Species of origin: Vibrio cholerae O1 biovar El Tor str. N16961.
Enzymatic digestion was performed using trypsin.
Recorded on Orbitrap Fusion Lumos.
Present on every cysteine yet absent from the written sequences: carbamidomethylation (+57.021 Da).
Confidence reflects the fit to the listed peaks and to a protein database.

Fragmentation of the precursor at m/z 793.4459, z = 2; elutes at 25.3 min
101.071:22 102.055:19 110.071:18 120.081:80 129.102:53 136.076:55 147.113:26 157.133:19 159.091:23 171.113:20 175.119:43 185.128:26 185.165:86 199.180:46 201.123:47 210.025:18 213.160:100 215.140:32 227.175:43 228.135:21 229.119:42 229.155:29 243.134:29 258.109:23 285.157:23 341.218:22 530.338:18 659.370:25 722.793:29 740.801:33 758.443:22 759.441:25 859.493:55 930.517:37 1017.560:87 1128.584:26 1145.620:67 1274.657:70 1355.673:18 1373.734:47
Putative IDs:
1) LVVEQSATVEEIIR, secure, 99%
Formula: C69H120N18O24
Monoisotopic mass: 1584.8723 Da
Intensity explained: 65%
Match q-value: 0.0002
From protein: UPF0125 protein VC_0850 (VC_0850, P0C6P8)
Residues: 23-36
Stretches of unproven order: L1-V2, E11-I13
Annotated peaks:
101.071,Imm-Q
102.055,Imm-E
175.119,y1
185.165,a2
199.180,internal II-CO
201.123,internal TV
213.160,b2
215.140,internal EI-CO
227.175,internal II
229.119,internal VE
243.134,internal EI
258.109,internal EQ
530.338,y4
659.370,y5
758.443,y6
859.493,y7
930.517,y8
1017.560,y9
1128.584,y10-NH3
1145.620,y10
1274.657,y11
1373.734,y12